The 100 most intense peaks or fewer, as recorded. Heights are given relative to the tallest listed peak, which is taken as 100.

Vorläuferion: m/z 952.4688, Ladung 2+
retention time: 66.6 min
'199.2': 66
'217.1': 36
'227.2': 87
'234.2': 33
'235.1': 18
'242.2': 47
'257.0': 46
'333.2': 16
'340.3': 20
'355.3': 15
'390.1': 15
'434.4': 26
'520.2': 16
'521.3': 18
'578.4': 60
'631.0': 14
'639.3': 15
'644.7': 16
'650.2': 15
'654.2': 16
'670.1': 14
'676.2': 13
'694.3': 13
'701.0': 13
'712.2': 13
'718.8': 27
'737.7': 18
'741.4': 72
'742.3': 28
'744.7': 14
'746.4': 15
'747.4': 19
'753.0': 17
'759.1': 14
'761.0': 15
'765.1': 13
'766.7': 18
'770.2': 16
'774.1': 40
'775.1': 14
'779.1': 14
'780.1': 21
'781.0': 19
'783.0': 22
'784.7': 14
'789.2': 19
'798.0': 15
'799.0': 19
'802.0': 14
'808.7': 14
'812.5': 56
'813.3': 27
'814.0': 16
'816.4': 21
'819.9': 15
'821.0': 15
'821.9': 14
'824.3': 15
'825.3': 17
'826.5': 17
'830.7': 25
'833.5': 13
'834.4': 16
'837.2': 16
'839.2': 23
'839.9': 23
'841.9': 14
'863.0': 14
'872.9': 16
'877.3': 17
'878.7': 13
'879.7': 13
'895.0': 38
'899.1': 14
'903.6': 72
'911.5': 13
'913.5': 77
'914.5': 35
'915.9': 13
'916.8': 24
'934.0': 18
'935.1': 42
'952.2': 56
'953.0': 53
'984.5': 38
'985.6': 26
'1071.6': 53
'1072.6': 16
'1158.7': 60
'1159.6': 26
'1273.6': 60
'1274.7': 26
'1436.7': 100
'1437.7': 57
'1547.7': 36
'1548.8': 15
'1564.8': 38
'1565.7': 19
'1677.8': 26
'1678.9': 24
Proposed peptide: LLLQM[Dioxidation]DSSATAYGSTVSK (fairly high)
Formula: C80H134N20O31S
Calculated mass: 1902.9245 Da
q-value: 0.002
Peaks accounted for: 1436.7 is y14, 227.2 is b2, 913.5 is y9, 741.4 is y7, 199.2 is a2, 578.4 is y6, 1158.7 is y12, 1273.6 is y13, 1437.7 is y14 isotope, 812.5 is y8, 1071.6 is y11, 984.5 is y10, 1564.8 is y15, 1547.7 is y15-NH3, 914.5 is y9 isotope, 234.2 is y2, 742.3 is y7 isotope, 718.8 is y14++, 813.3 is y8 isotope, 985.6 is y10 isotope, 434.4 is y4, 1274.7 is y13 isotope, 1677.8 is y16, 1159.6 is y12 isotope, 1678.9 is y16 isotope, 783.0 is y15++, 816.4 is b7-NH3, 340.3 is b3, 1565.7 is y15 isotope, 521.3 is y5, 1072.6 is y11 isotope, 333.2 is y3, 1548.8 is y15-NH3 isotope, 746.4 is b6, 833.5 is b7

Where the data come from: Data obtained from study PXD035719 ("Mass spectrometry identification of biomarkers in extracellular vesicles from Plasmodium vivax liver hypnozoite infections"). Peptides were generated by digestion with trypsin. MS2 spectra: HCD, acquired on Orbitrap Fusion Lumos. Fragment m/z values are accurate only to about 0.5.